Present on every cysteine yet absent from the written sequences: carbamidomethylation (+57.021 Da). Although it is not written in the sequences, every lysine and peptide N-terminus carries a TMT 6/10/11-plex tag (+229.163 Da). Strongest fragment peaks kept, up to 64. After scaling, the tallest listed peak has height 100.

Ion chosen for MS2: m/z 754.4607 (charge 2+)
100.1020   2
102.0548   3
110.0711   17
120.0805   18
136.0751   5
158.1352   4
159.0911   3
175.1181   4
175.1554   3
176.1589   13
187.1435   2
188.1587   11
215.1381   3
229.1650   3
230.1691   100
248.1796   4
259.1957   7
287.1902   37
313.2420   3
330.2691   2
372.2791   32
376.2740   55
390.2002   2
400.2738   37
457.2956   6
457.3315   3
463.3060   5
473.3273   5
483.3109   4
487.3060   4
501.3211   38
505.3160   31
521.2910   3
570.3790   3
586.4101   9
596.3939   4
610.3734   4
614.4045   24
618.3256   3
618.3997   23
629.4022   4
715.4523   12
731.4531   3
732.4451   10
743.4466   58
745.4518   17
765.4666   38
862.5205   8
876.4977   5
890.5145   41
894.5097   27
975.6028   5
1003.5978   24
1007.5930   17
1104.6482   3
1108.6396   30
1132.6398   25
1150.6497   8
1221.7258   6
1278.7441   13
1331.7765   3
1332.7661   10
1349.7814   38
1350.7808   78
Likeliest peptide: GITLEFLEK - 99%
Modified residues: only the fixed ones
Theoretical neutral mass: 1506.9063 Da
Precursor error: +0.3 ppm
Bonds covered: 8 of 8
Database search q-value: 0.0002
Source protein: glutamate carboxypeptidase II (NEMVEDRAFT_v1g89768, A7RQC2)
Residues: 551-559
Species: Nematostella vectensis
Observed mass: 1506.907 Da
Order not shown by the fragments: none
Ion assignments: E immonium 102.0548, F immonium 120.0805, internal IT-28 187.1435, internal IT 215.1381, tag ion 230.1691, a1 259.1957, b1 287.1902, a2 372.2791, y1 376.2740, internal LEF 390.2002, b2 400.2738, a3 473.3273, b3-18 483.3109, y2-18 487.3060, b3 501.3211, y2 505.3160, a4 586.4101, b4-18 596.3939, b4 614.4045, y3 618.3997, a5 715.4523, b5 743.4466, p-18(2+) 745.4518, y4 765.4666, a6 862.5205, y5-18 876.4977, b6 890.5145, y5 894.5097, a7 975.6028, b7 1003.5978, y6 1007.5930, a8 1104.6482, y7 1108.6396, b8 1132.6398, y8 1221.7258

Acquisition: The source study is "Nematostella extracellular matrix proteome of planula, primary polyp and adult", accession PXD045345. The sample was taken from Nematostella vectensis. Conditions of this sample: material: decellularized mesoglea (extracellular matrix). The proteins underwent trypsin digestion. Which instrument? Q Exactive.